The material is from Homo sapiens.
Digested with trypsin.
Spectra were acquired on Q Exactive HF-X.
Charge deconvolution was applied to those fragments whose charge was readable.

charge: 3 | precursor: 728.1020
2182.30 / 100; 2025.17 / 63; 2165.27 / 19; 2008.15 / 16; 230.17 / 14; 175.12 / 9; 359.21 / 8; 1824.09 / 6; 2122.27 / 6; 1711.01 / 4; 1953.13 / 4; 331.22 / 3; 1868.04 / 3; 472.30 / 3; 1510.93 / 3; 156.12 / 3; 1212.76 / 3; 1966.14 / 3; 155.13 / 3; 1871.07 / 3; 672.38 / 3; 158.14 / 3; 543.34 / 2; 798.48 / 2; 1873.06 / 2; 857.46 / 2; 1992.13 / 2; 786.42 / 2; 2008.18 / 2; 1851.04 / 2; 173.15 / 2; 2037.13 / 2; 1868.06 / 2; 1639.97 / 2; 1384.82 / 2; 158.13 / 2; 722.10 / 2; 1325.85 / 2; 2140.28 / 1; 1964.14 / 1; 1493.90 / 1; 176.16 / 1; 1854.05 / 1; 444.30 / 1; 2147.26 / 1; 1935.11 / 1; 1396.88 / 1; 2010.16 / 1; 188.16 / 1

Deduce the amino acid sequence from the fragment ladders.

A neutral mass of 2181.284 Da follows from the precursor at m/z 728.1020 with charge 3+.

Take water plus a proton (19.018) as the start and read the y series from the C-terminus:
y1 175.12: +156.10 = R
y 798.48: +623.36 = a gap of unknown composition
y 1212.76: +414.28 = a gap consistent with G + K(+229.16)
y 1325.85: +113.09 = L/I
y 1396.88: +71.03 = A
y 1510.93: +114.05 = N
y 1639.97: +129.04 = E
y 1711.01: +71.04 = A
y 1824.09: +113.08 = L/I
Between the last y ion and the whole peptide (MH+): 358.20 = E with the terminal +229.16

b ions, from the N-terminus, starting at a proton (1.007):
b1 359.21: +358.20 = E with the terminal +229.16
b2 472.30: +113.09 = L/I
b3 543.34: +71.04 = A
b4 672.38: +129.04 = E
b5 786.42: +114.04 = N
b6 857.46: +71.04 = A
b 1384.82: +527.36 = a gap of unknown composition
b 2008.18: +623.36 = a gap of unknown composition
Step from the final b ion to the whole peptide (MH+ - H2O): 156.10 = R

These singly charged ions give only part of the sequence: (tmt)-ELAENAL<414.28><623.36>R. L is written for L/I.

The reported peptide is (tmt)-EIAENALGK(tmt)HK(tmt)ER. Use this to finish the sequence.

GK(tmt) accounts for the 414.28 gap (calc. 414.279).
HK(tmt)E accounts for the 623.36 gap (calc. 623.359).
The peptide's calculated mass is 2181.284 Da.

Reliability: 99%
Explained peaks: y1 = 175.12; cleaved tag = 230.17; b1 = 359.21; a2 = 444.30; b2 = 472.30; b3 = 543.34; b4 = 672.38; p-H2O^3 = 722.10; b5 = 786.42; y4 = 798.48; b6 = 857.46; y6 = 1212.76; y7 = 1325.85; b9 = 1384.82; y8 = 1396.88; y9-NH3 = 1493.90; y9 = 1510.93; y10 = 1639.97; y11 = 1711.01; y12 = 1824.09; b12 = 2008.18; p = 2182.30